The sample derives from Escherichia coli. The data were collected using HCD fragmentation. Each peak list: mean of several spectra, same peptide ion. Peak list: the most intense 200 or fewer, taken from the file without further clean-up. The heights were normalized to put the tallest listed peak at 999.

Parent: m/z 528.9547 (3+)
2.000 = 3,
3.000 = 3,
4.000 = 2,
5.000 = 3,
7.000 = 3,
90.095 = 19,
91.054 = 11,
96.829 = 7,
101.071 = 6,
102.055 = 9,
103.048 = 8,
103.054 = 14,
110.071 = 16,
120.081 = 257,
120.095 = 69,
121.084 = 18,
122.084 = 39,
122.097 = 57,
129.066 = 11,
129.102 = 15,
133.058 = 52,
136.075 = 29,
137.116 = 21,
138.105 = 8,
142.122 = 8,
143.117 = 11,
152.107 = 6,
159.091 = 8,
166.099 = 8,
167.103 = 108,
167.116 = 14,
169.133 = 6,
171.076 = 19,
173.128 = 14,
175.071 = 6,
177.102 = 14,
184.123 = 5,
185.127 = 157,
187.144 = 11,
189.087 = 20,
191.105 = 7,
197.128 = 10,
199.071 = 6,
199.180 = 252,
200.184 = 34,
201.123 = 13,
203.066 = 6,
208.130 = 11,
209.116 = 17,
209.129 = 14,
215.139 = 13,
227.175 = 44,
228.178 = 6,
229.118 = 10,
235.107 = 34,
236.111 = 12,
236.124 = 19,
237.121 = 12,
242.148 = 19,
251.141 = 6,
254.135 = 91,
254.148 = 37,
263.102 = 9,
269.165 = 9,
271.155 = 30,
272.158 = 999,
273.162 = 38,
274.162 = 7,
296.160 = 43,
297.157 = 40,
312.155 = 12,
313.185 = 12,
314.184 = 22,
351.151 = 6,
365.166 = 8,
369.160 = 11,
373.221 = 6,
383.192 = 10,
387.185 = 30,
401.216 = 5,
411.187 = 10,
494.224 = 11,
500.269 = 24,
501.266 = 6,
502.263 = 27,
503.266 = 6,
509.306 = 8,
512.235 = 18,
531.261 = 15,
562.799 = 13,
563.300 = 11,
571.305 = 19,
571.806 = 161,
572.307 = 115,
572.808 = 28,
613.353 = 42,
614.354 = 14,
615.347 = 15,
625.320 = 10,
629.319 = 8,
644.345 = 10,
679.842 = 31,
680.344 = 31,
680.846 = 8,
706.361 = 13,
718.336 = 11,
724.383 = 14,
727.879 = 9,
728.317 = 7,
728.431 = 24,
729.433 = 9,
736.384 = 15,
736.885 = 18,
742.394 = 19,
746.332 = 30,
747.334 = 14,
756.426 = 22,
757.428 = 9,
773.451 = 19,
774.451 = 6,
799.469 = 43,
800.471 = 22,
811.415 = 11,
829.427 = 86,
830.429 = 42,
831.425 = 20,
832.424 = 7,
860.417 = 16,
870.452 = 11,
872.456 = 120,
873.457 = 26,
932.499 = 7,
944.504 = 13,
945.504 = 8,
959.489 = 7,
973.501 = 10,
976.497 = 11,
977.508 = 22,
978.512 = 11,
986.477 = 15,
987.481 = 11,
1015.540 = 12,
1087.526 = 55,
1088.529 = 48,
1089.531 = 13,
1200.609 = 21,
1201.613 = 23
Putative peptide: LLTDFR(+10)SELLDSR(+10)
P(correct): 99%
Next best: none
Formula: C56[13C]12H113N11[15N]8O23
Matched intensity: 62%
Bonds covered: 11 of 12
Protein match: Glutamate decarboxylase alpha (gadA, P69908)
Location: 5-17
Species: Escherichia coli
Stretches of unproven order: F5-R6
Peaks accounted for: 102.06: immonium E, 120.08: immonium F, 121.08: immonium F isotope, 167.12: y1-18, 175.07: int DS-28, 185.13: y1, 187.14: int LT-28, 197.13: int LT-18, 199.18: a2, 200.18: a2 isotope, 201.12: int LD-28, 203.07: int DS, 215.14: int LT, 227.18: b2, 228.18: b2 isotope, 229.12: int LD, 235.11: int DF-28, 236.11: int DF-28 isotope, 254.15: y2-18, 263.10: int DF, 272.16: y2, 273.16: y2 isotope, 274.16: y2 2nd isotope, 314.18: int FR(+10), 383.19: int R(+10)SE, 387.19: y3, 401.22: int FR(+10)S, 500.27: y4, 501.27: y4 isotope, 562.80: y9-18^2+, 563.30: y9-18^2+ isotope, 571.81: y9^2+, 572.31: y9^2+ isotope, 572.81: y9^2+ 2nd isotope, 613.35: y5, 614.35: y5 isotope, 629.32: y10^2+, 679.84: y11^2+, 680.34: y11^2+ isotope, 680.85: y11^2+ 2nd isotope, 724.38: y6-18, 728.43: a6, 729.43: a6 isotope, 736.38: y12^2+, 736.89: y12^2+ isotope, 742.39: y6, 756.43: b6, 757.43: b6 isotope, 811.42: y7-18, 829.43: y7, 830.43: y7 isotope, 831.43: y7 2nd isotope, 832.42: y7 3rd isotope